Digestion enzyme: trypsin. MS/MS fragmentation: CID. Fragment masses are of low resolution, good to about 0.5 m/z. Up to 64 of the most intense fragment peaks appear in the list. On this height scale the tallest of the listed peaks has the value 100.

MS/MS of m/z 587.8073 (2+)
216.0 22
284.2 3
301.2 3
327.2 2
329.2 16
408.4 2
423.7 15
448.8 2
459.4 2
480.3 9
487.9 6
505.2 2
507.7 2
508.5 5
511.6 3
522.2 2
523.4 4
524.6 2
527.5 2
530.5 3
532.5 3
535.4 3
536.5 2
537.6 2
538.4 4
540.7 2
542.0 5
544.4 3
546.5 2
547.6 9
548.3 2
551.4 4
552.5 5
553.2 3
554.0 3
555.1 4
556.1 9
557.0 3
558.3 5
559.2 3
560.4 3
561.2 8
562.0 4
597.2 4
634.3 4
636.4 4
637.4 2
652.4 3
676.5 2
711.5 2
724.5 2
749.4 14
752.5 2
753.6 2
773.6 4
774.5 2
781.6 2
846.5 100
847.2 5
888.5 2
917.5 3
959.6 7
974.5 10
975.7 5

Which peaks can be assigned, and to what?
b2+ (216.0), a3+ (301.2), b3+ (329.2), y7++ (423.7), y8++ (480.3), y6+ (749.4), y7+ (846.5), y8+ (959.6)

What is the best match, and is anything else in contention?
TNIPPETFQK (confidence 0.99)

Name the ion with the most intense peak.
The ion y7+ accounts for m/z 846.5: the last 7 residues (PPETFQK), charge 1+.

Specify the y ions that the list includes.
y6, y7 and y8.